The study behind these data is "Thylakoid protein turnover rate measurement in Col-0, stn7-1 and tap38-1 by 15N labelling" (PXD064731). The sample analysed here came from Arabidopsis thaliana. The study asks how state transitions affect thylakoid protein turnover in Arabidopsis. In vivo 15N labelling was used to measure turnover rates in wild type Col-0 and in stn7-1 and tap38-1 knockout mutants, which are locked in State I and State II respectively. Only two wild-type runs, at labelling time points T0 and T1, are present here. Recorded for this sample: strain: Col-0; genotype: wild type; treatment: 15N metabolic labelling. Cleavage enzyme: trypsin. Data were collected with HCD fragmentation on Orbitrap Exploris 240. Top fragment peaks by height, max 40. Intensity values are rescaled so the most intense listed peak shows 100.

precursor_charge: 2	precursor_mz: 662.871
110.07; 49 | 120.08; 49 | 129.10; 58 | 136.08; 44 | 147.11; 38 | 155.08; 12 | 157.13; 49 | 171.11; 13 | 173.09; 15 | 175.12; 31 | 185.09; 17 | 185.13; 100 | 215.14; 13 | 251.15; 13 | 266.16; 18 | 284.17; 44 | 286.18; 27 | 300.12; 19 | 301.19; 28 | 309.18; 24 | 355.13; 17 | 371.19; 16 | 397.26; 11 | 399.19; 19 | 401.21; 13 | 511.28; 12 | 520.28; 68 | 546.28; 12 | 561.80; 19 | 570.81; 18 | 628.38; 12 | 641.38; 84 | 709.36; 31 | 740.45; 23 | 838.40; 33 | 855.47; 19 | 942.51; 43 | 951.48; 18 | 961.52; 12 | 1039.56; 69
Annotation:
110.07	imm H
120.08	imm F
129.10	y1-H2O
147.11	y1
155.08	int(AT-H2O)
157.13	a2
173.09	int(AT)
185.09	int(PS)
185.13	b2
251.15	int(IH)
266.16	y2-H2O
284.17	y2
286.18	b3
300.12	int(PSD)
397.26	y3
399.19	int(PSDV)
511.28	y9-H2O++
520.28	y9++
561.80	y10-H2O++
570.81	y10++
641.38	y5
740.45	y6
855.47	y7
942.51	y8
1039.56	y9
Best hit: LATPSDVPFIHK (99%)
Modifications: none
Theoretical neutral mass: 1323.7187 Da
Observed mass: 1323.727 Da
Order taken from the database: L1-A2, P8-F9